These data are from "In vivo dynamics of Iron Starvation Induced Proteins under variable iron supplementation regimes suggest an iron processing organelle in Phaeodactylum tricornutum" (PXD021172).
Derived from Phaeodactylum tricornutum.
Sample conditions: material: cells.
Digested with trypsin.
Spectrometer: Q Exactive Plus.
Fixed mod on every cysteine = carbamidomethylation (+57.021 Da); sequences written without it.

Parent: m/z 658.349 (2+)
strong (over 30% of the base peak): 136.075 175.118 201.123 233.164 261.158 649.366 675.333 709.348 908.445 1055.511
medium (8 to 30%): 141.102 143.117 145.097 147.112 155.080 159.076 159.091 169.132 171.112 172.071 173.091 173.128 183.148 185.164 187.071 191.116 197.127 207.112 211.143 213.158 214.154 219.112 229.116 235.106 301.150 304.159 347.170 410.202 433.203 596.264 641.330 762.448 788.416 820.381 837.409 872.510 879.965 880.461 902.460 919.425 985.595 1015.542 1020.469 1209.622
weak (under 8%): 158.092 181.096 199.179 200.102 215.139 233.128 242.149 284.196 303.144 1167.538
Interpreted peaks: 145.10 -> a2 | 155.08 -> b2-H2O | 158.09 -> y1-NH3 | 159.09 -> immonium W | 173.09 -> b2 | 175.12 -> y1 | 301.15 -> b3 | 675.33 -> y5 | 788.42 -> y6 | 902.46 -> y7 | 1015.54 -> y8
Best hit: TAQLNLGWWAR, 0.99
Mods: none; Explained intensity: 17%; Backbone bonds with an ion: 6 of 10; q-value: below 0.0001; Protein: Alanine glyoxylate aminotransferase (PHATRDRAFT_49601, B7GB64); Position in protein: 351-361